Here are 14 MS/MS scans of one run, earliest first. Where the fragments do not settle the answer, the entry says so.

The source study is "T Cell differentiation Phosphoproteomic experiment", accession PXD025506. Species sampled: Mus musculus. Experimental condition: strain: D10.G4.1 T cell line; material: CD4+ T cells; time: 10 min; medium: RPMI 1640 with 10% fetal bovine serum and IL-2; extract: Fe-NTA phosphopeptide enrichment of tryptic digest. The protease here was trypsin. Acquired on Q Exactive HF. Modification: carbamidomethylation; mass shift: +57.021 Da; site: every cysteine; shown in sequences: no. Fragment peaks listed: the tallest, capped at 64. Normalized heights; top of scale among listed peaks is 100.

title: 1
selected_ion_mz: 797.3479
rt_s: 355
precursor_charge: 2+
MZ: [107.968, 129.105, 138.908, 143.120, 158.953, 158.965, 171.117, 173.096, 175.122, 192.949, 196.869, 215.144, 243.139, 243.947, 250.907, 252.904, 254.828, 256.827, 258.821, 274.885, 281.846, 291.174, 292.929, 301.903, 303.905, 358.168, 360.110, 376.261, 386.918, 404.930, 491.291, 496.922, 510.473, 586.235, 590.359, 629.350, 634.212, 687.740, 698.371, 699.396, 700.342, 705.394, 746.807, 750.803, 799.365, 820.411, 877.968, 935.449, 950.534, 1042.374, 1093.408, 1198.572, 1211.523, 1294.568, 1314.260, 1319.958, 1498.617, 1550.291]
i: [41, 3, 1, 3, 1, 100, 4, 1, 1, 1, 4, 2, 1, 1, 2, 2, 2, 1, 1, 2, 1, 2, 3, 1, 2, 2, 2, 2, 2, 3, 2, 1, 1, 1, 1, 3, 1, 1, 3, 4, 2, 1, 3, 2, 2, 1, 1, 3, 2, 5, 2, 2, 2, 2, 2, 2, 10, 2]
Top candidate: VAEDDEDDDVDTKK (probable)
Formula: C63H100N16O32; Mass error: +7.7 ppm; Intensity explained: 8%
Peaks accounted for:
171.117: b2
143.120: a2
129.105: y1-18
935.449: y8
491.291: y4
376.261: y3
705.394: y6
820.411: y7
590.359: y5

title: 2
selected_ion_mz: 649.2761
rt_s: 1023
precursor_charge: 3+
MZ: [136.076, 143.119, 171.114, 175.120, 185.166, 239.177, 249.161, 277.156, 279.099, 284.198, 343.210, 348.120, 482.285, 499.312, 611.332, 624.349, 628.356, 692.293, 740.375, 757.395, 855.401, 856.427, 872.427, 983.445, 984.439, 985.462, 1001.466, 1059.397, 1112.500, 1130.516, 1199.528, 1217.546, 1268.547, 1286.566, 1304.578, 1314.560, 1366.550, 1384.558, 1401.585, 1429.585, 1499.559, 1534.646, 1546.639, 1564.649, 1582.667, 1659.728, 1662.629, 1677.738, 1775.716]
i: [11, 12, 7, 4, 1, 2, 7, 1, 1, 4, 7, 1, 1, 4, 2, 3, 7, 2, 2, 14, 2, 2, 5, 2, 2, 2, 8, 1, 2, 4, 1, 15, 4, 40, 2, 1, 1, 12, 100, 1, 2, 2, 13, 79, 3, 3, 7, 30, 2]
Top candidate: GLLYDS(ph)SEEDEERPAR (uncertain) or GLLY(ph)DSSEEDEERPAR (outside chance) or GLLYDSS(ph)EEDEERPAR (outside chance)
Peaks accounted for, assuming the first:
1401.585: y12-98
1564.649: y13-98
1286.566: y11-98
1677.738: y14-98
1217.546: y10
757.395: y6
143.119: a2
136.076: immonium Y
1001.466: y8
171.114: b2
343.210: y3
249.161: LY-28 internal
1662.629: y13
628.356: y5
872.427: y7
499.312: y4
284.198: b3
1130.516: y9
175.120: y1
855.401: y7-17
611.332: y5-17
1775.716: y14
1112.500: y9-18
984.439: y8-17
740.375: y6-17
1499.559: y12
1199.528: y10-18
482.285: y4-17
277.156: LY internal
279.099: YD internal

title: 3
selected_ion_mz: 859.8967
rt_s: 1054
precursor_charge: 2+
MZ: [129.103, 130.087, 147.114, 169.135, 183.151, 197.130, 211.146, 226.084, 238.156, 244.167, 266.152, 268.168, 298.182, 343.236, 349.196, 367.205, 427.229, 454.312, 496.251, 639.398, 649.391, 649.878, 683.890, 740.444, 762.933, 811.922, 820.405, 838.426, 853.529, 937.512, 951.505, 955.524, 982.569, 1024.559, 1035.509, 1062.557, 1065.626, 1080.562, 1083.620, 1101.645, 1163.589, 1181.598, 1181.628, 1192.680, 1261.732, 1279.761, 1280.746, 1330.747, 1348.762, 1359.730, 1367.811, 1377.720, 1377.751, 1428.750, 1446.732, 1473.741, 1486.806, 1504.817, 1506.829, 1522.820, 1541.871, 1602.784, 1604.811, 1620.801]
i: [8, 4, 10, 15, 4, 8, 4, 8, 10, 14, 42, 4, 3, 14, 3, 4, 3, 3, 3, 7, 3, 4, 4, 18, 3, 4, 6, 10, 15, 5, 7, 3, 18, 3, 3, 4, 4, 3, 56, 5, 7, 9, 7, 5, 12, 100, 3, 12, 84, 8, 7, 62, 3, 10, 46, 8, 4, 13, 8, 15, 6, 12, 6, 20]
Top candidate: S(ph)SSPVTELTARS(ph)PVK (favoured) or SS(ph)SPVTELTARS(ph)PVK (outside chance) or SSS(ph)PVTELTARS(ph)PVK (outside chance)
Peaks accounted for, assuming the first:
1377.720: y12
1083.620: y10-98
1446.732: y13-18
740.444: y7-98
982.569: y9-98
169.135: PV-28 internal
853.529: y8-98
343.236: y3
838.426: y7
147.114: y1
1181.598: y10
197.130: PV internal
129.103: y1-18
639.398: y6-98
951.505: y8
1163.589: y10-18
820.405: y7-18
683.890: y13-98(2+)
130.087: y1-17
1080.562: y9

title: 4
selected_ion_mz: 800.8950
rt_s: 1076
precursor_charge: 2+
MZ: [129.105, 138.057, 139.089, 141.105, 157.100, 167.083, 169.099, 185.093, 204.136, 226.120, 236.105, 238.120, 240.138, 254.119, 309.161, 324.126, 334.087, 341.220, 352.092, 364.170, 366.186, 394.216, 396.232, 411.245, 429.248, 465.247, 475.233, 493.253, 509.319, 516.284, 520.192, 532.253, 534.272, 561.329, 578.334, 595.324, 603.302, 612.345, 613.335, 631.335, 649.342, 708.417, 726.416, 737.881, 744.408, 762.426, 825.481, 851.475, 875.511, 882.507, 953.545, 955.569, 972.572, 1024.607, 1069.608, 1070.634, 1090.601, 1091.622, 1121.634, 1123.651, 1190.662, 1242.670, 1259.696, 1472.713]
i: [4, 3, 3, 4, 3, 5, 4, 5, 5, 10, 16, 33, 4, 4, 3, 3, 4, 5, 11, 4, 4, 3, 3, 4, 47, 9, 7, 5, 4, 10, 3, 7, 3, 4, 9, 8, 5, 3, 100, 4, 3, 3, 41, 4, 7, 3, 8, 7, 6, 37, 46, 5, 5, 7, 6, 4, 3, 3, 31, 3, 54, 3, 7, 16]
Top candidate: GAPSS(ph)PAAGVLPSPQGK (probable) or GAPS(ph)SPAAGVLPSPQGK (outside chance)
Formula: C66H110N19O25P; Mass error: +6.0 ppm; Intensity explained: 66%
Peaks accounted for, assuming the first:
613.335: y6
1190.662: y13-98
429.248: y4
953.545: y10
726.416: y7
882.507: y9
1121.634: y12
1472.713: y15
352.092: PSS(ph) internal
226.120: b3
516.284: y5
825.481: y8
595.324: y6-18
204.136: y2
341.220: AGVL internal
167.083: PS-18 internal
185.093: PS internal
169.099: AP internal
141.105: AP-28 internal
561.329: y12(2+)
708.417: y7-18

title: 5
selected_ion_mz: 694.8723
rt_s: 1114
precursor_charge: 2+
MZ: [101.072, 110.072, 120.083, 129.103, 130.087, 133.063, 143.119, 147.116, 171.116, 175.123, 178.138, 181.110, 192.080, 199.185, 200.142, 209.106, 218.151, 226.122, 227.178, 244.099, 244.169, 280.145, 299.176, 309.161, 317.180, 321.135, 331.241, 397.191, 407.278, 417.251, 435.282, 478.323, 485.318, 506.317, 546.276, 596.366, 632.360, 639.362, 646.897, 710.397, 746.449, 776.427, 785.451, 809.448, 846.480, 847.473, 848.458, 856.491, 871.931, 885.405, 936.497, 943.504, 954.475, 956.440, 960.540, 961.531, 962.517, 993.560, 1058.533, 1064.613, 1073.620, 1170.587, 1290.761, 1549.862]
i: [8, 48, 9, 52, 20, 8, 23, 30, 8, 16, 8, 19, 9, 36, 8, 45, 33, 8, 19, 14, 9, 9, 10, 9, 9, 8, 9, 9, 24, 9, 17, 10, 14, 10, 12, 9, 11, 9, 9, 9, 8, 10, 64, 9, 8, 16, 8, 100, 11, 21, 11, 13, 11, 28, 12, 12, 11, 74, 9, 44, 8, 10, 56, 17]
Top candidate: LIAHAGS(ph)LTNLAK (probable) or LIAHAGSLT(ph)NLAK (outside chance)
Formula: C58H102N17O20P; Mass error: +5.5 ppm; Intensity explained: 49%
Peaks accounted for, assuming the first:
856.491: y9-98
993.560: y10-98
129.103: y1-18
110.072: immonium H
1064.613: y11-98
199.185: a2
218.151: y2
147.116: y1
130.087: y1-17
227.178: b2
435.282: b4
546.276: y10(2+)
960.540: b10-98
632.360: b7-98
954.475: y9
506.317: b5
478.323: a5
299.176: NLA internal
280.145: AHA internal
1058.533: b10
331.241: y3
200.142: y2-18
1073.620: b11-98

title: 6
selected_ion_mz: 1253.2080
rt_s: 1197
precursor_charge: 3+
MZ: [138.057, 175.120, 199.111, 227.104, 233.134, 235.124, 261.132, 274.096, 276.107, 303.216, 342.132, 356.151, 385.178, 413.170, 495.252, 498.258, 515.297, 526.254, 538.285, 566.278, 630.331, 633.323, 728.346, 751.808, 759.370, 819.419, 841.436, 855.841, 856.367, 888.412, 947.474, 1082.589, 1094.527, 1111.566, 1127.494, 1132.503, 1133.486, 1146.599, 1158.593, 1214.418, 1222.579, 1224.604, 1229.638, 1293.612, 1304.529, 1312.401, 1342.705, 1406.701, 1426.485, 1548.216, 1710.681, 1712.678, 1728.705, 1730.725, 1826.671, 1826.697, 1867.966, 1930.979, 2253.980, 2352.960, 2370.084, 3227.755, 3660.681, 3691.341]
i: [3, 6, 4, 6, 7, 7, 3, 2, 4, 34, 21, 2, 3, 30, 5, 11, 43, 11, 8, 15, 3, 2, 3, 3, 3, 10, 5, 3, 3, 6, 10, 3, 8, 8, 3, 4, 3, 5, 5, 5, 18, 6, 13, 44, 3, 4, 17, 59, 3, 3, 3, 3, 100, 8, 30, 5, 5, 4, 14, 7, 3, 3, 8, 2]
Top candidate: M(ox)LPHAPGVQM(ox)QAIPEDAIPEES(ph)GDEDEEDPDKR (secure)
Formula: C152H238N41O64PS2; Mass error: +5.7 ppm; Intensity explained: 73%
Peaks accounted for:
1728.705: y15-98
1406.701: b13
1293.612: b12
515.297: y4
303.216: y2
413.170: PEDA internal
1826.671: y15
342.132: PED internal
1222.579: b11
1342.705: b13-64
566.278: b5
526.254: PEDAI internal
819.419: b8
947.474: b9
1094.527: b10
538.285: a5
233.134: a2
175.120: y1
227.104: PE internal
888.412: y7
630.331: y5
1304.529: y11
261.132: b2
751.808: y13-98(2+)
759.370: y6

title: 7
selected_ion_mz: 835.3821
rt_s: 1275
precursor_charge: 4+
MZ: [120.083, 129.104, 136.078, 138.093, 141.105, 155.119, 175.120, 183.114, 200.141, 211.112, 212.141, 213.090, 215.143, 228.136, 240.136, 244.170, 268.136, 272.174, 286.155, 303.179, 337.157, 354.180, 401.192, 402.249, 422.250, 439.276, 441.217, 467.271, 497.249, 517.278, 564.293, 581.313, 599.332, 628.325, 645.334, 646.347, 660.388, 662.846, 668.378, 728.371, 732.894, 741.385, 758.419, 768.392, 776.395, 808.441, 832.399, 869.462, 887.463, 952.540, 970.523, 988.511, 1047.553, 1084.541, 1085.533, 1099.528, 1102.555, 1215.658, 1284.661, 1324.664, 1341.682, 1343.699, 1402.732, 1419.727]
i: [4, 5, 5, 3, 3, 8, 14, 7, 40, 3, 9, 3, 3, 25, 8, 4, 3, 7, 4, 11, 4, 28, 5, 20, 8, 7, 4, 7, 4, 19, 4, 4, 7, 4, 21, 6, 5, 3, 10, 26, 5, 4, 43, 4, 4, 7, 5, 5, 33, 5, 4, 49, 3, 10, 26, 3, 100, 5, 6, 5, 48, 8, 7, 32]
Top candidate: NDPDAGKEFEQIEQLKSDDS(ph)NGIENNVPR (uncertain) or NDPDAGKEFEQIEQLKS(ph)DDSNGIENNVPR (outside chance)
Peaks accounted for, assuming the first:
728.371: y6
175.120: y1
272.174: y2
599.332: y5
467.271: y4-18
120.083: immonium F

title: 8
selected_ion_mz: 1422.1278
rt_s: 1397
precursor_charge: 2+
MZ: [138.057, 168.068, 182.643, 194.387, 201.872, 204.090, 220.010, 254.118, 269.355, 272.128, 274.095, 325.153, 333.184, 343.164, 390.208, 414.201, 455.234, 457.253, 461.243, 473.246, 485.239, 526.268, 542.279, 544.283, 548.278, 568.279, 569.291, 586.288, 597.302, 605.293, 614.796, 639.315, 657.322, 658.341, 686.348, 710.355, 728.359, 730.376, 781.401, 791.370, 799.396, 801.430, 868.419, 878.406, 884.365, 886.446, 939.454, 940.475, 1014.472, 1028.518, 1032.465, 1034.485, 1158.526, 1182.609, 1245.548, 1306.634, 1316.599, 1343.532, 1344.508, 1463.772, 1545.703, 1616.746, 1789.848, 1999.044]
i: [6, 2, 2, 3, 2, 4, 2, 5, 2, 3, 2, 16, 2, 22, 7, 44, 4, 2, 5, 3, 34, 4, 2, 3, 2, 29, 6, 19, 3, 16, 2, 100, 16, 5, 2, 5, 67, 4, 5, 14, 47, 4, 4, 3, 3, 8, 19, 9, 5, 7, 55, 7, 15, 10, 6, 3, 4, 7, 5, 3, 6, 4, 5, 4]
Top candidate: (ac)-AASAAATAAASAATAASAASGS(ph)PGSGEGSAGGEK (probable) or (ac)-AASAAATAAASAATAASAAS(ph)GSPGSGEGSAGGEK (outside chance)
Formula: C109H180N35O52P; Mass error: +5.5 ppm; Intensity explained: 83%
Peaks accounted for, assuming the first:
639.315: b8-18
728.359: b9
1032.465: y12
799.396: b10
414.201: b5
485.239: b6
568.279: b7-18
343.164: b4
586.288: b7
939.454: b12-18
325.153: b4-18
657.322: b8
605.293: y7
1158.526: y14-98
791.370: y9
886.446: b11
1343.532: y15
390.208: y4
1028.518: b13
1245.548: y15-98
1545.703: y19-98
781.401: b10-18
254.118: b3-18
1014.472: y12-18
710.355: b9-18
461.243: y5
1616.746: y20-98
1316.599: y33-98(2+)
868.419: b11-18
272.128: b3
878.406: y10
548.278: y6
333.184: y3

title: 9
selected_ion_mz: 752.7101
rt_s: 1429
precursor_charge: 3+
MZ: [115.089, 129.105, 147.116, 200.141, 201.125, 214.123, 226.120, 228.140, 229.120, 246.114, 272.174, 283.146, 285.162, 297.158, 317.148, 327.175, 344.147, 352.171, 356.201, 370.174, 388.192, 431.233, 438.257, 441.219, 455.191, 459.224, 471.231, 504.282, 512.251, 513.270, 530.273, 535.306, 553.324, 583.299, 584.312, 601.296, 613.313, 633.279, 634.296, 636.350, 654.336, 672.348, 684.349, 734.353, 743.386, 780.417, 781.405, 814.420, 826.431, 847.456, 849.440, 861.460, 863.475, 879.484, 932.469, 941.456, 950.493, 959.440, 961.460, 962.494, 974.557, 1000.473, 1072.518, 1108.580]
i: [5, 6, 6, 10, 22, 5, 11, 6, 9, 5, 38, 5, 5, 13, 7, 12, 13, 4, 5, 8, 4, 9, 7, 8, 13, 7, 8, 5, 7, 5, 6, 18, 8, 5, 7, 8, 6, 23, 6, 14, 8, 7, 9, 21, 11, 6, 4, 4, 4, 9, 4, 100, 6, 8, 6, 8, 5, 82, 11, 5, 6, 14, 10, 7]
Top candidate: SSAAAAAAAAAEGALLPQTPPS(ph)PR (probable)
Formula: C93H155N28O35P; Mass error: +6.1 ppm; Intensity explained: 54%
Peaks accounted for:
861.460: y8-98
959.440: y8
272.174: y2
633.279: y5
535.306: y5-98
636.350: y6-98
1000.473: b13
226.120: PQ internal
1072.518: y9
431.233: y8-98(2+)
601.296: b8
441.219: b6-18
370.174: b5-18
459.224: b6
512.251: b7-18
584.312: y10-18(2+)
317.148: b4
974.557: y9-98
246.114: b3
388.192: b5
814.420: b11

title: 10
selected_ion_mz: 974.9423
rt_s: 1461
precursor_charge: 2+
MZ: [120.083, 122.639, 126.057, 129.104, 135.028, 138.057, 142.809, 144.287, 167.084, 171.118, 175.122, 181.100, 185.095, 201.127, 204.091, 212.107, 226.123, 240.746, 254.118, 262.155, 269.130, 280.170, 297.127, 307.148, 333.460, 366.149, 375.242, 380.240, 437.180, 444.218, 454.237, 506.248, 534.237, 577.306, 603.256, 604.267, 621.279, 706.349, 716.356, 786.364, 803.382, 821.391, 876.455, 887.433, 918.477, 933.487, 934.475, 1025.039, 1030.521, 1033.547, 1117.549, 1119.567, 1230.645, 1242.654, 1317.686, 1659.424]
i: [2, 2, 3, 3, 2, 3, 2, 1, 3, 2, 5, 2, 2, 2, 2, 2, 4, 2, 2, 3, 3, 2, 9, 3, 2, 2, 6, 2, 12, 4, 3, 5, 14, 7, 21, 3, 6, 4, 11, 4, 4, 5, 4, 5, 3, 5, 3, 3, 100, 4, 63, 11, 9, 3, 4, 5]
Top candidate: (pyro)-QNAAS(ph)PSLSPGGLESDLSR (secure)
Formula: C77H126N23O34P; Mass error: +6.4 ppm; Intensity explained: 67%
Peaks accounted for:
1030.521: y10
1117.549: y11
534.237: b6-98
437.180: b5-98
297.127: b3
1230.645: y12
577.306: y5
375.242: y3
621.279: b7-98
933.487: y9
821.391: b9-98
175.122: y1
876.455: y8
706.349: y6
1317.686: y13
269.130: a3
262.155: y2
167.084: PS-18 internal
454.237: PGGLE internal
212.107: PGG internal
185.095: PS internal
201.127: SL internal

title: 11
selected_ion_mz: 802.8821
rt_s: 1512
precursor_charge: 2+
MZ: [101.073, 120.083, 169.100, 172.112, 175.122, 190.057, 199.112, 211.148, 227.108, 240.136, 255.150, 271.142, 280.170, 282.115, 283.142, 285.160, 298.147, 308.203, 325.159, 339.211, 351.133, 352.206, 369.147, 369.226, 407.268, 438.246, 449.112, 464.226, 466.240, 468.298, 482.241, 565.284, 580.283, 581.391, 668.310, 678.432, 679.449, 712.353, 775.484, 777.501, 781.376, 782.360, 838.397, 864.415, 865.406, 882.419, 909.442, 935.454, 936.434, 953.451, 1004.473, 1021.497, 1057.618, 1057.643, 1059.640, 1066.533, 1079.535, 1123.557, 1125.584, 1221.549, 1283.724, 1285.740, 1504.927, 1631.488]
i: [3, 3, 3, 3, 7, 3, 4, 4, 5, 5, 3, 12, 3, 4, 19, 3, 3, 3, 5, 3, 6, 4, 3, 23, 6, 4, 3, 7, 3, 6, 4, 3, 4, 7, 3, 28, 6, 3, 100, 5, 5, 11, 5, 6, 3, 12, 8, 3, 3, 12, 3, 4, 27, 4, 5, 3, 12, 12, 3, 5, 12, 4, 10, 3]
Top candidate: VGNLGLATS(ph)FFNER (favoured) or VGNLGLAT(ph)SFFNER (outside chance)
Peaks accounted for, assuming the first:
1123.557: y10-98
953.451: y8-98
271.142: b3
882.419: y7-98
781.376: y6-98
1221.549: y10
120.083: immonium F
1066.533: y9-98
712.353: y5
565.284: y4

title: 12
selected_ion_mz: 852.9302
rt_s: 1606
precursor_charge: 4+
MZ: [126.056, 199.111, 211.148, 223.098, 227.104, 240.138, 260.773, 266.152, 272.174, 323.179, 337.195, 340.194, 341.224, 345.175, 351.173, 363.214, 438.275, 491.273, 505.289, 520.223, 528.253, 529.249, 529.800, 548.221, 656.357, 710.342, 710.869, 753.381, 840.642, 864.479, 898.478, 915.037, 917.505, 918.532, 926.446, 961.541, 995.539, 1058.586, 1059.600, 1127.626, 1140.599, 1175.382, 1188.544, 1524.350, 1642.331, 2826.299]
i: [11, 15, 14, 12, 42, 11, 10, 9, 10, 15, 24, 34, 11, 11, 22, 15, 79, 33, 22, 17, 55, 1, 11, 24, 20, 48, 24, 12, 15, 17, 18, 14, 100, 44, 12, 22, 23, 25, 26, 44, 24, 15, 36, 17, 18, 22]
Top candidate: NQQQGLTGPAPPPAQPPAAPAPPS(ph)PPFGFQLPR (uncertain)
Peaks accounted for:
710.342: y12(2+)
1127.626: y10-98
1058.586: y9
961.541: y8
864.479: y7
529.800: y9(2+)
272.174: y2

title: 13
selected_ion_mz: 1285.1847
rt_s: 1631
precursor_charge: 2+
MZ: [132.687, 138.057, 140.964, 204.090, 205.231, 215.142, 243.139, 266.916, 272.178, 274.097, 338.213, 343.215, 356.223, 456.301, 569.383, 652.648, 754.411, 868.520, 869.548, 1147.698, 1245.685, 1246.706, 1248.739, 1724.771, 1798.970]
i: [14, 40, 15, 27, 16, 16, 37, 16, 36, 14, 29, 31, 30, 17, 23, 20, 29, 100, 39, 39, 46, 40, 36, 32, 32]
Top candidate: ELILSSEPSPAVTPVT(ph)PTTLIAPR (favoured) or ELILSSEPSPAVTPVTPT(ph)TLIAPR (outside chance) or ELILSSEPSPAVTPVTPTT(ph)LIAPR (outside chance)
Peaks accounted for, assuming the first:
868.520: y8
1245.685: y11
1147.698: y11-98
243.139: b2
272.178: y2
1248.739: y12-98
343.215: y3
356.223: b3
338.213: b3-18
754.411: b7-18
569.383: y5
456.301: y4
215.142: a2

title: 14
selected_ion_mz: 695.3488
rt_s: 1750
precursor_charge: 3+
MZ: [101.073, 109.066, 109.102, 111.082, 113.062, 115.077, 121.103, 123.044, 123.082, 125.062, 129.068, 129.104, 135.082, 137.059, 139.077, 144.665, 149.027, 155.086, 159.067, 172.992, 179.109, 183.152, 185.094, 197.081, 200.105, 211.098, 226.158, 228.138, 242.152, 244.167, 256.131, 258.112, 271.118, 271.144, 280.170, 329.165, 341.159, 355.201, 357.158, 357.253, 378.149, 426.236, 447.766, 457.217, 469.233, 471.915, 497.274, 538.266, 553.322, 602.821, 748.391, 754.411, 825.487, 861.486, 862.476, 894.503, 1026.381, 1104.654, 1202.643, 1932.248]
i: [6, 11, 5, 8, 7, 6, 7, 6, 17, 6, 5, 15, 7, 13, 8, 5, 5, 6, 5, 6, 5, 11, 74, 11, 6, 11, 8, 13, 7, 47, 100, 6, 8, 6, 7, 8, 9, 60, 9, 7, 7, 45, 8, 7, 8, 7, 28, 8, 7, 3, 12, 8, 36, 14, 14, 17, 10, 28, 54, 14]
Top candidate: (ac)-AAAVAAAGAGEPLS(ph)PEELLPK (probable)
Formula: C89H147N22O33P; Mass error: +0.3 ppm; Intensity explained: 58%
Peaks accounted for:
256.131: b3
185.094: b2
355.201: b4
244.167: y2
426.236: b5
825.487: y7
497.274: b6
1104.654: y10-98
894.503: y8-98
129.104: y1-18
228.138: a3
469.233: PEEL internal
226.158: y2-18
357.253: y3
242.152: AAV internal
258.112: AGE internal
271.144: AAAG internal
101.073: AG-28 internal
200.105: AAG internal
129.068: AG internal